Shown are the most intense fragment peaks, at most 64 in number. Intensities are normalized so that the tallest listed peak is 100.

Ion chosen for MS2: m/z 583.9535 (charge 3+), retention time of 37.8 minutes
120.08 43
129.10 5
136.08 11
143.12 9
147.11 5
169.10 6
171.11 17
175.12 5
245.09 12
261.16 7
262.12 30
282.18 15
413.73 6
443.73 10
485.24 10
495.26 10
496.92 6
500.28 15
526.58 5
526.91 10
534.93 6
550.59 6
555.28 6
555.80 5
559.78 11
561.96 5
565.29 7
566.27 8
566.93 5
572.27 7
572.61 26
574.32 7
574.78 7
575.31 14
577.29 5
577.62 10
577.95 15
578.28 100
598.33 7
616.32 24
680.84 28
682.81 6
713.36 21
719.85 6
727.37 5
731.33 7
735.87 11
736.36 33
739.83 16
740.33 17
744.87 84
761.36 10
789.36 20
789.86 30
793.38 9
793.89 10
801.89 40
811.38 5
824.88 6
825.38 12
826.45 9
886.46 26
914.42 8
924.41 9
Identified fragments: parent-NH3^3 (578.28), y12^2 (744.87), imm(F) (120.08), y13^2 (801.89), b2 (262.12), y11^2 (680.84), y10^2 (616.32), y6 (713.36), parent-H2O^3 (577.95), b2-NH3 (245.09), y12-H2O^2 (735.87), y9^2 (559.78), imm(Y) (136.08), y8^2 (495.26), y4 (485.24), b7 (924.41), y7 (826.45), y2 (261.16), y5 (598.33), y7^2 (413.73), y13^3 (534.93), y1-H2O (129.10), y1 (147.11)
Top hit: FNQELEYLDLSHNK
Assignment confidence: secure, 99%
Alternatives: none close
Modified residues: none; Elemental formula: C78H116N20O26; Theoretical neutral mass: 1748.8370 Da; Matched intensity: 53%; Cleavages seen: 12 of 13; Neutral mass: 1748.839 Da; Residues whose order the peaks leave open: S11-H12

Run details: The sample: run type: standard. Fragmented using HCD. Sample: chemically synthesised peptides.